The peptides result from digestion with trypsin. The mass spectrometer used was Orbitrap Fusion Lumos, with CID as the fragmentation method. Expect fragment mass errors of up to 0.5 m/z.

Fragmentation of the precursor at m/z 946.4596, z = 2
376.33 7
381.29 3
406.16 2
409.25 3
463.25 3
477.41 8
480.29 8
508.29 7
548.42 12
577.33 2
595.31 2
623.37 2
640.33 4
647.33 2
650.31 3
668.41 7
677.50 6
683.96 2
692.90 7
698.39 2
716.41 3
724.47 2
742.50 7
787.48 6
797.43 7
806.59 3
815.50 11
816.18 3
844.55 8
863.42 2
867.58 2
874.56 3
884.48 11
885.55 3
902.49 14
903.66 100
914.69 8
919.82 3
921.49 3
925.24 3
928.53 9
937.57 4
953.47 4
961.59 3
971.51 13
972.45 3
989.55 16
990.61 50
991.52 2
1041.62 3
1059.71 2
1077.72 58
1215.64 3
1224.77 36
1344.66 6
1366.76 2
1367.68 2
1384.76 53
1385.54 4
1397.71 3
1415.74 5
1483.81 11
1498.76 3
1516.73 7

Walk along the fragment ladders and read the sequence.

The 2+ precursor at m/z 946.4596 corresponds to a neutral mass of 1890.905 Da.

y ladder, read from the C-terminal end, beginning with water plus a proton (19.018):
y1 376.33: +357.31 = K(+229.16)
y2 477.41: +101.08 = T
y3 548.42: +71.01 = A
y4 677.50: +129.08 = E
y5 806.59: +129.09 = E
y6 903.66: +97.07 = P
y7 990.61: +86.95 = S
y8 1077.72: +87.11 = S
y9 1224.77: +147.05 = F
y10 1384.76: +159.99 = C(+57.02)
y11 1483.81: +99.05 = V
End of the y ladder to MH+: 408.10 = a gap, left open

b ladder as read from the N-terminus, with a proton (1.007) as the base:
b? 409.25: +408.24 = a gap, left open
b? 508.29: +99.04 = V
b? 668.41: +160.12 = C(+57.02)
b? 815.50: +147.09 = F
b? 902.49: +86.99 = S
b? 989.55: +87.06 = S
b? 1215.64: +226.09 = a gap that could be E + P, or L/I + L/I
b? 1344.66: +129.02 = E
b? 1415.74: +71.08 = A
b? 1516.73: +100.99 = T
From the final b ion to the full peptide (MH+, water subtracted): 357.17 = K(+229.16)

These singly charged ions give only part of the sequence: [gap 408.24]VC[Carbamidomethyl]FSSPEEATK[TMT6plex].

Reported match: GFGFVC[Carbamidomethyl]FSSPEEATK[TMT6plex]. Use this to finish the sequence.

408.24: GFGF, 408.180 by calculation
Calculated mass 1890.902 Da; observed 1890.905 Da.

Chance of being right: 0.99
Peaks accounted for:
376.33: y(1)+
381.29: a(4)+
409.25: b(4)+
477.41: y(2)+
480.29: a(5)+
508.29: b(5)+
548.42: y(3)+
640.33: a(6)+
650.31: b(6)-H2O+
668.41: b(6)+
677.50: y(4)+
692.90: y(10)++
742.50: y(11)++
787.48: a(7)+
797.43: b(7)-H2O+
806.59: y(5)+
815.50: b(7)+
816.18: y(12)++
844.55: y(13)++
874.56: a(8)+
884.48: b(8)-H2O+
902.49: b(8)+
903.66: y(6)+
937.57: parent-H2O++
961.59: a(9)+
971.51: b(9)-H2O+
972.45: b(9)-H2O+ 13C
989.55: b(9)+
990.61: y(7)+
991.52: y(7)+ 13C
1059.71: y(8)-H2O+
1077.72: y(8)+
1215.64: b(11)+
1224.77: y(9)+
1344.66: b(12)+
1366.76: y(10)-H2O+
1367.68: y(10)-NH3+
1384.76: y(10)+
1397.71: b(13)-H2O+
1415.74: b(13)+
1483.81: y(11)+
1498.76: b(14)-H2O+
1516.73: b(14)+